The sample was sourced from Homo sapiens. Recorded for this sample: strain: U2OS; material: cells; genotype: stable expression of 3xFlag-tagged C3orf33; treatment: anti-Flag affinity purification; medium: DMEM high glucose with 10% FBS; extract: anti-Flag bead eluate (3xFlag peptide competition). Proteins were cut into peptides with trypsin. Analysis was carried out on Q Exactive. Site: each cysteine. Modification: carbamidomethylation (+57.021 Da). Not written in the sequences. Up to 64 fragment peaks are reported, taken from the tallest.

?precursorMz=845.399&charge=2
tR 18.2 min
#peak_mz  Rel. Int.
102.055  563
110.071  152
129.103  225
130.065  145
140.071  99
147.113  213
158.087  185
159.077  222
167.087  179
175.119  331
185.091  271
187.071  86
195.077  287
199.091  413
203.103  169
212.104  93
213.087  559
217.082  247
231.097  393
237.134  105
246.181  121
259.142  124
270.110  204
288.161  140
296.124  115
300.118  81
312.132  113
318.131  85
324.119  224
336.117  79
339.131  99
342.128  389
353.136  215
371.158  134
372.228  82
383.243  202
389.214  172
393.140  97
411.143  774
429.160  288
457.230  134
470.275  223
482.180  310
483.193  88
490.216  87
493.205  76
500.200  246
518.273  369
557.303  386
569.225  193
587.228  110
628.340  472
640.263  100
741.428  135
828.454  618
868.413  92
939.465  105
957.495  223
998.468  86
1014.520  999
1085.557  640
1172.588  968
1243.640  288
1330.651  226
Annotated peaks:
147.113 → y1 +K
246.181 → y2 +V
383.243 → y3 +H
470.275 → y4 +S
557.303 → y5 +S
628.340 → y6 +A
741.428 → y7 +I
828.454 → y8 +S
957.495 → y9 +E
1014.520 → y10 +G
1085.557 → y11 +A
1172.588 → y12 +S
1243.640 → y13 +A
1330.651 → y14 +S
231.097 → b2 +ET
129.103 → y1-18
213.087 → b2-18
342.128 → b3-18
429.160 → b4-18
500.200 → b5-18
587.228 → b6-18
102.055 → a1
203.103 → a2
159.077 → int SA
187.071 → int GE
217.082 → int ES
237.134 → int HV
300.118 → int TES-18
312.132 → int SSH
318.131 → int TES
110.071 → imm H
Proposed peptides: {"ETESASAGESIASSHVK": "secure, 99%"}
Calculated monoisotopic mass: 1688.7853 Da | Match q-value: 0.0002 | Protein match: Very large A-kinase anchor protein (CRYBG3, Q68DQ2) | Taxon: Homo sapiens | Residues the ladder does not order: E1-T2